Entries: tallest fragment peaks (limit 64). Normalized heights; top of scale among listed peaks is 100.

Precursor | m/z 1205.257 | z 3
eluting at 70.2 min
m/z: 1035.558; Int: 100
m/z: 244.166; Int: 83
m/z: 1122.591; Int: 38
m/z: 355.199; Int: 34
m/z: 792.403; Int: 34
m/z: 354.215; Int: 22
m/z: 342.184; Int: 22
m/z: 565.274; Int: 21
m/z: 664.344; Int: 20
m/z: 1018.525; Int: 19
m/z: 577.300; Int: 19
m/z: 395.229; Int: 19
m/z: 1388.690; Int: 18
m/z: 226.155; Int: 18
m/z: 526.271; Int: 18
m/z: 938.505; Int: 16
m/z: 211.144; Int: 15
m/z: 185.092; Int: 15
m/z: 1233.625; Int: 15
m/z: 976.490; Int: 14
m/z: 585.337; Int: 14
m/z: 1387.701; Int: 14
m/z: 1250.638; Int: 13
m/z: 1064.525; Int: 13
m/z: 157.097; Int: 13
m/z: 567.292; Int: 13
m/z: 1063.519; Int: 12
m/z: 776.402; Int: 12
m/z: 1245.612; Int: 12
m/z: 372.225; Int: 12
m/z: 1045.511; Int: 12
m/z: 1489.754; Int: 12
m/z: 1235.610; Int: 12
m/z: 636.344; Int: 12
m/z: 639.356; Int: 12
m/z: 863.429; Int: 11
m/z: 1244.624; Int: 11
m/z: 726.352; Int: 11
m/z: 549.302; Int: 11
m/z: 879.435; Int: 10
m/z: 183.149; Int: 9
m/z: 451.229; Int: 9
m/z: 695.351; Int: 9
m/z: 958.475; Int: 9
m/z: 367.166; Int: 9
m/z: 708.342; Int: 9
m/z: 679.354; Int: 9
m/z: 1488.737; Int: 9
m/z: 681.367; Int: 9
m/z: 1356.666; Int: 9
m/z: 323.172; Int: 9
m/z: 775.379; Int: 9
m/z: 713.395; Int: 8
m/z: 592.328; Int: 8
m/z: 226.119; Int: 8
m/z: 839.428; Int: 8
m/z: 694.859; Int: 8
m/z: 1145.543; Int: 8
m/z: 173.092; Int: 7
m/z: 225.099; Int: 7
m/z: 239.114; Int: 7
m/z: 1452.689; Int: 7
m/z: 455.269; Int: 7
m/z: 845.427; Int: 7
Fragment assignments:
y2 +PK	244.17
y3 +Q	372.23
y5 +NV	585.34
y6 +Q	713.40
y8 +PQ	938.51
y9 +P	1035.56
y10 +S	1122.59
y11 +Q	1250.64
y12 +H	1387.70
y13 +T	1488.74
b7	726.35
b8 +I	839.43
b9 +H	976.49
b10 +S	1063.52
y2-H2O	226.16
y3-H2O	354.22
y3-NH3	355.20
y9-NH3	1018.53
y11-NH3	1233.63
b4-H2O	367.17
b6-H2O	577.30
b7-H2O	708.34
b9-H2O	958.48
b10-H2O	1045.51
a2	173.09
internal PS-CO	157.10
internal PL-CO	183.15
internal PS	185.09
internal PL	211.14
internal HS	225.10
internal PQ	226.12
internal TH	239.11
internal PPQ	323.17
internal PLM	342.18
internal PSPL	395.23
internal PPQQ	451.23
internal PLMI	455.27
internal PSPLM	526.27
internal PPQQN	565.27
internal PQQNV	567.29
internal PLMIH	592.33
internal PSPLMI	639.36
internal PPQQNV	664.34
internal PQQNVQ	695.35
b10+i	1064.53
Call: EAPSPLMIHSPQM(+15.99)SQFQSLTHQSPPQQNVQPK, probability 90%
Formula: C156H245N45O50S2
Calculated monoisotopic mass: 3612.7453 Da
Share of listed intensity explained: 78%
Source protein: Bromodomain-containing protein 4 (BRD4, O60885)
Protein positions: 1061-1092
Protein's organism: Homo sapiens
Observed mass: 3612.749 Da
Order not fixed by the main ion series: E1-M7, P11-L19, P25-Q26, N28-V29, P31-K32

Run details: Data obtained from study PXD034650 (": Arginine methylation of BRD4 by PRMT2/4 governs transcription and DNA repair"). The material is from Homo sapiens. The sample was digested using trypsin. Fragmentation by HCD; spectra measured on Orbitrap Fusion Lumos.